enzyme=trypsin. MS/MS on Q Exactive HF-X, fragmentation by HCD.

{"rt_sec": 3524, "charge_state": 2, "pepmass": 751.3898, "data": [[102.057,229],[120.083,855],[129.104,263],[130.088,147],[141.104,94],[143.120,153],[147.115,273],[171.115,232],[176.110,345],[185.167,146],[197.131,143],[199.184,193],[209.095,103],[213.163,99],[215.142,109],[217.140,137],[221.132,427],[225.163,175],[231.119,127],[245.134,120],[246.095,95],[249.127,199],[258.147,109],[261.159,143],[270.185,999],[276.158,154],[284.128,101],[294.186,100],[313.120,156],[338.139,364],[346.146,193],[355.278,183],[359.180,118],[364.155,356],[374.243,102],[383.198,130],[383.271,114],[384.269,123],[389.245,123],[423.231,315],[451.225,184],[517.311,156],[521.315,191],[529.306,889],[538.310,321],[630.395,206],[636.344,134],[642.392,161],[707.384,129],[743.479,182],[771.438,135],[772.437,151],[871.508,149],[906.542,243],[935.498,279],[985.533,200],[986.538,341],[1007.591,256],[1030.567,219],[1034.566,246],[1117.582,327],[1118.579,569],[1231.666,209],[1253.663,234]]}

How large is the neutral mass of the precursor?
A neutral mass of 1500.765 Da follows from (m/z − 1.00728) × 2.

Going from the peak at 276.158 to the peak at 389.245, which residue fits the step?
Peak-to-peak difference 113.087; matches leucine or isoleucine (L/I), residue mass 113.084.

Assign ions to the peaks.
Imm-F = 120.083, a2 = 221.132, b3 = 364.155, y1 = 147.115, y1-H2O = 129.104, y8 = 1007.591, y7 = 906.542, y10 = 1253.663, Imm-E = 102.057, y5 = 630.395, b2 = 249.127, b3-H2O = 346.146, y6 = 743.479, y4 = 517.311, y2 = 276.158, y1-NH3 = 130.088, b2-H2O = 231.119, y3 = 389.245, y2-H2O = 258.147

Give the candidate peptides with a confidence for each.
1. FTDMTYLLQLEK - probable, 90%
Looks chimeric with: LGVIMDVELPGVEK, charge 2, m/z 749.92; its peaks: b2 = 171.115, b3 = 270.185, b4 = 383.271, y5 = 529.306, y6 = 642.392, y7 = 771.438, y9 = 985.533